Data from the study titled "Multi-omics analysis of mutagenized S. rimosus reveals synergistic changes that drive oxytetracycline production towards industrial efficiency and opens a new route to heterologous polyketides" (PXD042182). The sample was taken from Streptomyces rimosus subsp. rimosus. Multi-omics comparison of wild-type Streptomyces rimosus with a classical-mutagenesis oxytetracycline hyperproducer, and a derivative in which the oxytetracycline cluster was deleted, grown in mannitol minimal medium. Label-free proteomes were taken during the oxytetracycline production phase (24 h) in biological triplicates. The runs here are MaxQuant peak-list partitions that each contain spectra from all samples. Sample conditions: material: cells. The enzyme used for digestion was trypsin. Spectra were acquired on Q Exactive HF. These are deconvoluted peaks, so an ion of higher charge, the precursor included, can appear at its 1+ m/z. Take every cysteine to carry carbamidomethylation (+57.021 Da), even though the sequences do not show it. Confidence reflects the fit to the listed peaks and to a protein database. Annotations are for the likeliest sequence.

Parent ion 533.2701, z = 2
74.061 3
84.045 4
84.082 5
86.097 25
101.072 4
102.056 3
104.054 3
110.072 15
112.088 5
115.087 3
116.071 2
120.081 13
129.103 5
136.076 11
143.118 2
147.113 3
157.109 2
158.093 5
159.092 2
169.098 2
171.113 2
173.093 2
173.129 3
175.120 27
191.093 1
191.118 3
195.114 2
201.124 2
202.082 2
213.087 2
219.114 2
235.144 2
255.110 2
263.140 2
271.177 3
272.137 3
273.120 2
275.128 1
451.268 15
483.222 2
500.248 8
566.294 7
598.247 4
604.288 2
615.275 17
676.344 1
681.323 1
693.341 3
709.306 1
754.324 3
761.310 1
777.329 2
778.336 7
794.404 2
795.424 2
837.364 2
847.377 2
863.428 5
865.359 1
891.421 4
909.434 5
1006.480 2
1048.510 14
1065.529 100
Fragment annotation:
1065.529 parent
175.120 y1
86.097 immonium L/I
615.275 b5
451.268 y3
136.076 immonium Y
500.248 b4
566.294 y4
778.336 b6
158.093 y1-NH3
863.428 a7
112.088 immonium R-NH3
909.434 y7
891.421 b7
598.247 b5-NH3
271.177 y2-NH3
272.137 b2
483.222 b4-NH3
794.404 y6
157.109 y1-H2O
255.110 b2-NH3
681.323 y5
761.310 b6-NH3
Peptide matches:
1. RDIDDYLR (prob. 0.99)
Mods: none
Molecular formula: C45H72N14O16
Precursor error: +0.5 ppm
Intensity explained: 67%
Bonds covered: 7 of 7
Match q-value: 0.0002
Protein match: Beta-lactamase hydrolase-like protein (blh, A0ABY3Z540)
Protein's organism: Streptomyces rimosus
Neutral mass: 1064.526 Da